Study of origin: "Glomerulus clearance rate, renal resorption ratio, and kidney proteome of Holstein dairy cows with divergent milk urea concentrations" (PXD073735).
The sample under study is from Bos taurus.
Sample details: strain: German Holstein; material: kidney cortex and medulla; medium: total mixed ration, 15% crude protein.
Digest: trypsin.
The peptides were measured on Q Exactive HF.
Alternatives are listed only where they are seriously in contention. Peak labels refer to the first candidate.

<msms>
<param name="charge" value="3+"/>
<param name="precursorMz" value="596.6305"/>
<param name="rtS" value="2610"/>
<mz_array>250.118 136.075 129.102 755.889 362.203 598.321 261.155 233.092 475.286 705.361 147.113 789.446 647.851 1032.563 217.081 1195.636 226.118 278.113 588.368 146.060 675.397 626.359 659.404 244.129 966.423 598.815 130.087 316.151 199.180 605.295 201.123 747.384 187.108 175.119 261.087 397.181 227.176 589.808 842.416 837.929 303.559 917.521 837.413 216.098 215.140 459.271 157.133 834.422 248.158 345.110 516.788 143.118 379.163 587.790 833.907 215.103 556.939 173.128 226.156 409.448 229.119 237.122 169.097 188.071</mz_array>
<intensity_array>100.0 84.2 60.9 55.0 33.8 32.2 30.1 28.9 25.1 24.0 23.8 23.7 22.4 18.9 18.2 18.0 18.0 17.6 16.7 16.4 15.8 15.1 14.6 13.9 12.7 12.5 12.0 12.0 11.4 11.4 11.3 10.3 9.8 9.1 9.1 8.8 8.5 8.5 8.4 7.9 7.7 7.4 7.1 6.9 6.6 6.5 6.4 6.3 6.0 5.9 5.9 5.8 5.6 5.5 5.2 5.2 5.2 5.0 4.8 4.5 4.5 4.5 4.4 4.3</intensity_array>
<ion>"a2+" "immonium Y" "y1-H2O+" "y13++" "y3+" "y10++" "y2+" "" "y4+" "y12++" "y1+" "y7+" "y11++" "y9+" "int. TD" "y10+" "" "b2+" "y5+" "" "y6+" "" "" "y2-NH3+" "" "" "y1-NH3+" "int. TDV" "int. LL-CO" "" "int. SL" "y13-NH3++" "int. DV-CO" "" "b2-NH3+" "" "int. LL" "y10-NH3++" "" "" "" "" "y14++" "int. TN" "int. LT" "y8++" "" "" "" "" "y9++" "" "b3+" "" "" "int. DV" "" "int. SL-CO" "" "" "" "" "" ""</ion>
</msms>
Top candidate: NYTDVYDKNSLLTNK
Confidence in the match: confident
Lower-ranked matches: none close
Modified residues: none | Elemental formula: C78H122N20O28 | Theoretical neutral mass: 1786.8737 Da | Bonds covered: 14 of 14 | Neutral mass: 1786.870 Da | Residues the ladder does not order: none